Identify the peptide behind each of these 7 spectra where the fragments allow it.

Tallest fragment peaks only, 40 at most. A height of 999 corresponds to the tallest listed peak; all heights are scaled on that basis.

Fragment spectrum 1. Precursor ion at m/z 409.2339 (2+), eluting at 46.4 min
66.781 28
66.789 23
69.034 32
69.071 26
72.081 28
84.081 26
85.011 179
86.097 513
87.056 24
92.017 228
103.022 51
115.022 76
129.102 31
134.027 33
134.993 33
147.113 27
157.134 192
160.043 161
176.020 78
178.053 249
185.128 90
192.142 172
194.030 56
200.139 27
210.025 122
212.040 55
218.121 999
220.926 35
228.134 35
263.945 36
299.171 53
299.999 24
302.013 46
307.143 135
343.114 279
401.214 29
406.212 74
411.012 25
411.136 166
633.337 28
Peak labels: 147.113 y1 +K, 307.143 y2 +C(cam), 406.212 y3 +V, 633.337 y5 +NI, 185.128 b2 +LA, 299.171 b3 +N, 129.102 y1-18, 157.134 a2, 72.081 V immonium, 84.081 K-17 immonium, 86.097 L/I immonium, 87.056 N immonium
Best match: LANIVC(cam)K
Posterior probability: 0.95
Next best: -
Calculated monoisotopic mass: 816.4528 Da
Error: +0.6 ppm

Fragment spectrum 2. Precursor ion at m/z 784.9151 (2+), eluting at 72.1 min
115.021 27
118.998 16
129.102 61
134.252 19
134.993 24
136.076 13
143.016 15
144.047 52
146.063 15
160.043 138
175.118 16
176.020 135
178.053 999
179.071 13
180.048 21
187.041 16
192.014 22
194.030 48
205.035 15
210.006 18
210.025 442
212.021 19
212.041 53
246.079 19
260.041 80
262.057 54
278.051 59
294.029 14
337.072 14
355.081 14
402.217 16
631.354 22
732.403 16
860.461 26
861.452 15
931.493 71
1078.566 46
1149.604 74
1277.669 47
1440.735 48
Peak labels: 175.118 y1 +R, 631.354 y5, 732.403 y6 +T, 860.461 y7 +Q, 931.493 y8 +A, 1078.566 y9 +F, 1149.604 y10 +A, 1277.669 y11 +Q, 1440.735 y12 +Y, 402.217 b3-18, 136.076 Y immonium
Best match: KYQAFAQTLQQSR
Posterior probability: 0.90
Next best: -
Calculated monoisotopic mass: 1567.8107 Da
Error: +3.2 ppm

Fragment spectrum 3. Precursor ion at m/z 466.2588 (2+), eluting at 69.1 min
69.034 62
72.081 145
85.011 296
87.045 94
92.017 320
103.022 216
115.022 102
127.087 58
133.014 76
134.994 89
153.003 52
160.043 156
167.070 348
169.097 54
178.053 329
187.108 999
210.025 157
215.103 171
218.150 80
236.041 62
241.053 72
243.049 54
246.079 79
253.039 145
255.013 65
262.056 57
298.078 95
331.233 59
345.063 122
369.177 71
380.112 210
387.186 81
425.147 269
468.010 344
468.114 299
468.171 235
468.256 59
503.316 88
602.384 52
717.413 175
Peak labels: 218.150 y2 +AK, 331.233 y3 +L, 503.316 y5 +TA, 602.384 y6 +V, 717.413 y7 +D, 215.103 b2 +DV, 187.108 a2, 387.186 internal DVTA, 72.081 V immonium
Best match: DVDVTALAK
Posterior probability: 0.99
Next best: -
Calculated monoisotopic mass: 930.5022 Da
Error: +0.9 ppm

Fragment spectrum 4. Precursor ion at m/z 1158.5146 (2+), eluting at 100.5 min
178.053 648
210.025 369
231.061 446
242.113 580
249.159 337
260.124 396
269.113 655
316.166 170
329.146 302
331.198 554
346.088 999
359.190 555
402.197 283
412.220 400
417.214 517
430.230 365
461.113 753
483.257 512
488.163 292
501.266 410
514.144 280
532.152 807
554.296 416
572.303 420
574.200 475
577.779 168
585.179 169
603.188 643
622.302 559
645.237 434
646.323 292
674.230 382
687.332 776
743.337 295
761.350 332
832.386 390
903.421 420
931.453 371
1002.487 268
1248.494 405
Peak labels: 269.113 y2 +YS, 260.124 b3 +TTG, 359.190 b4 +V, 430.230 b5 +A, 501.266 b6 +A, 572.303 b7 +A, 687.332 b8 +D, 931.453 b10 +PF, 1002.487 b11 +A, 242.113 b3-18, 412.220 b5-18, 483.257 b6-18, 554.296 b7-18, 331.198 a4, 316.166 internal PFA, 329.146 internal AAAD, 346.088 internal DDD, 417.214 internal PFAT, 461.113 internal DDDD
Best match: TTGVAAADPFATSAAAADDDDLYS
Posterior probability: 0.90
Next best: -
Calculated monoisotopic mass: 2315.0077 Da
Error: +3.0 ppm

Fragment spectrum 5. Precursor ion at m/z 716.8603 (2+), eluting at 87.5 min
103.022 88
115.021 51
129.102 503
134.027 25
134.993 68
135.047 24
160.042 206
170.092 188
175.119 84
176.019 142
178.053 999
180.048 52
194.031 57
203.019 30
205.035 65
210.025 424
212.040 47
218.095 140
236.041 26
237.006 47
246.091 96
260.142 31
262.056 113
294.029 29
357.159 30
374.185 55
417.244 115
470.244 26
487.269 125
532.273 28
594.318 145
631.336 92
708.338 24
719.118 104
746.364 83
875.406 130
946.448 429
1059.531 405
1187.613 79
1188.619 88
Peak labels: 175.119 y1 +R, 417.244 y3 +LE, 532.273 y4 +D, 631.336 y5 +V, 746.364 y6 +D, 875.406 y7 +E, 946.448 y8 +A, 1059.531 y9 +L, 1187.613 y10 +K, 594.318 y10^2+, 246.091 b2 +NM, 374.185 b3 +K, 487.269 b4 +L, 357.159 b3-17, 470.244 b4-17, 218.095 a2, 708.338 p-17^2+, 1188.619 y10 M+1
Best match: NMKLAEDVDLER
Posterior probability: 0.99
Next best: -
Calculated monoisotopic mass: 1431.7028 Da
Error: +2.3 ppm

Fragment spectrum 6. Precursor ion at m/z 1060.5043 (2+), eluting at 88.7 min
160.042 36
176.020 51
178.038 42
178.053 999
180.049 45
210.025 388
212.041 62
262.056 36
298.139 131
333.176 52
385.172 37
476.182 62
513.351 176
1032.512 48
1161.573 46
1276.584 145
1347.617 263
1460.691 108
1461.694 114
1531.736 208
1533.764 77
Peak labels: 513.351 y4, 1032.512 y8, 1161.573 y9 +E, 1276.584 y10 +D, 1347.617 y11 +A, 1460.691 y12 +L, 1531.736 y13 +A, 476.182 b4, 298.139 b3-18, 1461.694 y12 M+1
Best match: DTVC(cam)IALADETC(cam)EEPKIR
Posterior probability: 0.90
Next best: -
Calculated monoisotopic mass: 2118.9926 Da
Error: +0.7 ppm

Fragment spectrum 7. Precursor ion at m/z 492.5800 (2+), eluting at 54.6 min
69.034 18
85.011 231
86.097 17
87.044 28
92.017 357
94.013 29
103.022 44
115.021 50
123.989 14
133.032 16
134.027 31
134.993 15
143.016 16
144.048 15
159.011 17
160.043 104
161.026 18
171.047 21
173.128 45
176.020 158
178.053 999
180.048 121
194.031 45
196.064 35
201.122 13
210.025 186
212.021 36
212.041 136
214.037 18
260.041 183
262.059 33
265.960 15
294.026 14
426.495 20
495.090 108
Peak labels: no ion series assigned
Best match: unidentified

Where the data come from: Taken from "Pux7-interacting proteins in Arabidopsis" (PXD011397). The sample was prepared from Arabidopsis thaliana. GFP-Trap affinity pull-downs from Arabidopsis seedlings expressing GFP-PUX7, free GFP, or non-transgenic wild type were analysed by mass spectrometry to identify proteins interacting with the autophagy receptor PUX7, a Cdc48 adaptor. Three independent biological replicates per genotype were analysed. Conditions of this sample: material: seedlings; medium: liquid GM medium; extract: GFP-Trap pull-down eluate. Protease for the digest: trypsin. Note that the data were acquired on Q Exactive with HCD fragmentation.